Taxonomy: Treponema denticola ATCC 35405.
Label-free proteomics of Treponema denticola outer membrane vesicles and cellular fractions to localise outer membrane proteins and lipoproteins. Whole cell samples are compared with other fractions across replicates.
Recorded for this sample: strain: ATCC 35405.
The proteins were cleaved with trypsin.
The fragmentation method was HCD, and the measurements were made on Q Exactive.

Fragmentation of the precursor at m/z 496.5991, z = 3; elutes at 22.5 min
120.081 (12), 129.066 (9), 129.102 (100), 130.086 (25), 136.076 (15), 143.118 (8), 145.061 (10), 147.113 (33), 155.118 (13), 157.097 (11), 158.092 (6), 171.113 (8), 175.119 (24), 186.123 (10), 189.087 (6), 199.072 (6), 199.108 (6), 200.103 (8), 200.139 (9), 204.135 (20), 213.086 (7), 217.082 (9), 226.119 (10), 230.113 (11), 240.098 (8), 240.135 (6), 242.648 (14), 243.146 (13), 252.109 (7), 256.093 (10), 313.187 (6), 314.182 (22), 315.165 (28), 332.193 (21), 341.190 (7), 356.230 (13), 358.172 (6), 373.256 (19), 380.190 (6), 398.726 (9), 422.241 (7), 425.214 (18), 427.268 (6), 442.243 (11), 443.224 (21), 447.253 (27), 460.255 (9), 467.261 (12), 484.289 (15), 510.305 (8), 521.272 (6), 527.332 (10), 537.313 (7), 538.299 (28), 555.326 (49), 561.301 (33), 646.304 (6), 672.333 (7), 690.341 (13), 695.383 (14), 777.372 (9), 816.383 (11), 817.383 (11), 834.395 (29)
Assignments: y(1) +K (147.11), y(2) +G (204.14), y(3) +Q (332.19), y(4) +Q (460.26), y(5) +T (561.30), y(6) +E (690.34), y(7) +S (777.37), y(8) +G (834.40), b(2) +KN (243.15), b(3) +I (356.23), b(4) +Q (484.29), b(4)^2 (242.65), b(5) +A (555.33), y(1)-18 (129.10), y(1)-17 (130.09), y(2)-18 (186.12), y(3)-18 (314.18), y(3)-17 (315.17), y(4)-18 (442.24), y(4)-17 (443.22), y(6)-18 (672.33), y(7)-18^2 (380.19), y(8)-18 (816.38), b(2)-17 (226.12), b(4)-17 (467.26), b(5)-18 (537.31), b(5)-17 (538.30), a(5) (527.33), internal AV-28 (143.12), internal GS (145.06), internal VG (157.10), internal AV (171.11), internal SE-28 (189.09), internal SE-18 (199.07), internal QA (200.10), internal SE (217.08), internal TQ (230.11), internal IQA (313.19), internal TQQ (358.17), y(8)-18 13C (817.38)
Possible identities:
1. KNIQAVGSETQQGK, probability 99%
Elemental formula: C61H106N20O23; Intensity explained: 72%; Residues whose order the peaks leave open: K1-N2